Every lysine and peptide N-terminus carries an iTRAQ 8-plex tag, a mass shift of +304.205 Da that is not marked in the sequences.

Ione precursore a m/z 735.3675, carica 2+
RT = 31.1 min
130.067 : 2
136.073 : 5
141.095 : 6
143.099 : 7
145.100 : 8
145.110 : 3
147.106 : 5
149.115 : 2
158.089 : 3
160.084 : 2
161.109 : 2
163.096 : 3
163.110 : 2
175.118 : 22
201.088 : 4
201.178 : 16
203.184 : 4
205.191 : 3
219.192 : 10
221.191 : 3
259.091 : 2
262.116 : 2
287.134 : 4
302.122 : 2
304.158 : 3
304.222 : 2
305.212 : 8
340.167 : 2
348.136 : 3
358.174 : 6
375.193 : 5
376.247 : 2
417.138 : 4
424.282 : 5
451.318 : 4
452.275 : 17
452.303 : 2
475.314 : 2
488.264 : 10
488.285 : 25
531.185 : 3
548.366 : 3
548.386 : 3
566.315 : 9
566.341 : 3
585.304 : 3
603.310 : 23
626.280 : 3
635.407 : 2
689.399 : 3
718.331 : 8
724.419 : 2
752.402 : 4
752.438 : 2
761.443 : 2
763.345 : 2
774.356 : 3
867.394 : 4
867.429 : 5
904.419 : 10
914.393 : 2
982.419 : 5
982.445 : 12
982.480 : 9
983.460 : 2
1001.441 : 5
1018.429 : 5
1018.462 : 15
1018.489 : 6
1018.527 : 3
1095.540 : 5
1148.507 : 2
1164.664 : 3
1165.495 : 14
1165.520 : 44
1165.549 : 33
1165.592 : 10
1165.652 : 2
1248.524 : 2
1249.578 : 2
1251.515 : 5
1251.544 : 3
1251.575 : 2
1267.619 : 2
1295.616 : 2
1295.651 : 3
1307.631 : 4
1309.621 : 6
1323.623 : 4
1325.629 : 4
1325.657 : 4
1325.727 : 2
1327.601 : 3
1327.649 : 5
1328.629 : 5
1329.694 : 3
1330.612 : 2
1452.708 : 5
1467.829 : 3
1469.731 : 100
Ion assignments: {"y1": 175.118, "y2": 304.158, "y3": 375.193, "y4": 488.285, "y5": 603.310, "y6": 718.331, "y7": 904.419, "y8": 1018.462, "b1": 452.275, "b2": 566.315, "b3": 752.402, "b4": 867.429, "b5": 982.445, "b6": 1095.540, "b8": 1295.616, "y2-NH3": 287.134, "y3-NH3": 358.174, "y5-H2O": 585.304, "y8-NH3": 1001.441, "a1": 424.282, "a3": 724.419, "a8": 1267.619, "p": 1469.731, "int. WDD": 417.138, "int. NWDD": 531.185, "whole tag": 305.212}
Suggested sequence: FNWDDIAER
ID confidence: very strong
Other candidates: none found
Modified residues: only the fixed ones
Formula: C59[13C]7H96N17[15N]O20
Bonds covered: 8 of 8
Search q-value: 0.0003
Source protein: Glycosyl transferase (TEU_03840, A0A097QSS3)
Species: Thermococcus eurythermalis
Neutral mass: 1468.720 Da
Stretches of unproven order: none

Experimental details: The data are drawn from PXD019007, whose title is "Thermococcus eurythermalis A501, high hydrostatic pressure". The sample comes from Thermococcus eurythermalis. Experimental condition: strain: A501; material: cells; medium: Thermococcales rich medium; genome: CP008887-CP008888. Digestion was done with trypsin. MS instrument: TripleTOF 5600.